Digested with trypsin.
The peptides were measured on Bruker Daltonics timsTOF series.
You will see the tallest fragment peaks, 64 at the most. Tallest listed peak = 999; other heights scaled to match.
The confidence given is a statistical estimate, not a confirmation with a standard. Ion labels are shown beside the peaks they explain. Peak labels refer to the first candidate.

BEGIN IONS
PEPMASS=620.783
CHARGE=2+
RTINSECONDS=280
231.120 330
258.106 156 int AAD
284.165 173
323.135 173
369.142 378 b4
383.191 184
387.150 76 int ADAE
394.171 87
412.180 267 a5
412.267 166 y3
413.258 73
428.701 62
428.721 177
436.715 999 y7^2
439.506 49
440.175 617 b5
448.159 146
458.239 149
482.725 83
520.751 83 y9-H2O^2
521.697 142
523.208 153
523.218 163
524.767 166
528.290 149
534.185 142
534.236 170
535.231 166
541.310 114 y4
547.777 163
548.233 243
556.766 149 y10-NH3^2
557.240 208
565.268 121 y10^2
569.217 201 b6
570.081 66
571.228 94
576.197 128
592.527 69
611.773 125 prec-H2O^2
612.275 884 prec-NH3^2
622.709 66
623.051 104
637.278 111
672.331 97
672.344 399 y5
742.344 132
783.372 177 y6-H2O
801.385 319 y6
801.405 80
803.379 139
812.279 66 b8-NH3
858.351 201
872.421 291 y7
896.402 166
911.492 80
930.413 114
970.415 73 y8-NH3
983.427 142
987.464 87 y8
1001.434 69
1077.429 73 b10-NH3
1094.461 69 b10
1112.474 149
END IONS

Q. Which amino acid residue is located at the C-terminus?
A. Lysine, K.

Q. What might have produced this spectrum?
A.
1) [Gln->pyro-Glu]-QAADAEMEKHK [confident, 99%]

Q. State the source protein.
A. Plectin (PLEC, Q15149), residues 2298 to 2308.

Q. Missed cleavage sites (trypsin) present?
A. 1: after K9.

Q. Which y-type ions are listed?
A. y3, y4, y5, y6, y7, y8 and y10.

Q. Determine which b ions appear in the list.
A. b4, b5, b6 and b10.